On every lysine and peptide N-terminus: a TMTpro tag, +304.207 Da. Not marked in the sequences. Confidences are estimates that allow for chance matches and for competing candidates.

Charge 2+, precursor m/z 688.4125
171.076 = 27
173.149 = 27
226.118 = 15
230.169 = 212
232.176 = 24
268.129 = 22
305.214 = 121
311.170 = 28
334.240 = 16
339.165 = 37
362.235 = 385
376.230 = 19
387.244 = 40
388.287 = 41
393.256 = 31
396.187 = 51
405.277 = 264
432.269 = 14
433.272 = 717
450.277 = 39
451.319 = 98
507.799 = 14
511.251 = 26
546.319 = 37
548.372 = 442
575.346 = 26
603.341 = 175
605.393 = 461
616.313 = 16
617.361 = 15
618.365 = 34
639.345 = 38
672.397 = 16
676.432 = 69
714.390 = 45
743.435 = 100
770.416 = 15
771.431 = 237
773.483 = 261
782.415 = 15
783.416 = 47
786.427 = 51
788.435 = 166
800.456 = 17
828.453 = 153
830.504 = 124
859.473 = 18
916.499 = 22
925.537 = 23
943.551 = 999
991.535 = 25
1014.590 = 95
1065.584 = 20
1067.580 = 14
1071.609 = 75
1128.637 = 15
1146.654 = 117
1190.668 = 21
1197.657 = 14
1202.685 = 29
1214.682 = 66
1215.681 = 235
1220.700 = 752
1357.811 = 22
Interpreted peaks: 451.319: y1, 548.372: y2, 605.393: y3, 943.551: y7, 1014.590: y8, 507.799: y8^2, 362.235: b1, 433.272: b2, 771.431: b6, 828.453: b7, 925.537: y7-H2O, 334.240: a1, 405.277: a2, 743.435: a6, 800.456: a7, 226.118: internal APG, 339.165: internal PGSP, 396.187: internal PGSPG, 305.214: intact tag
Call: GAPGSPGPK (confidence 0.85); or none of these (confidence 0.15)
PTMs: only the fixed ones
Formula: C49[13C]14H104N12[15N]4O17
Precursor error: -0.9 ppm
Intensity explained: 57%
Cleavages seen: 5 of 8
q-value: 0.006
From protein: Collagen alpha-1(XXIV) chain (Col24a1, Q30D77)
Position in protein: 934-942
Protein's organism: Mus musculus
Order not fixed by the main ion series: P3-P6

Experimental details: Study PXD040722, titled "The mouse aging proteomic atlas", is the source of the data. The sample derives from Mus musculus. Sample details: strain: C57BL/6J; genotype: wild type; mixed in run: ages 6, 15, 24 and 30 months. Digest: trypsin. Mass spectrometer: Orbitrap Fusion Lumos.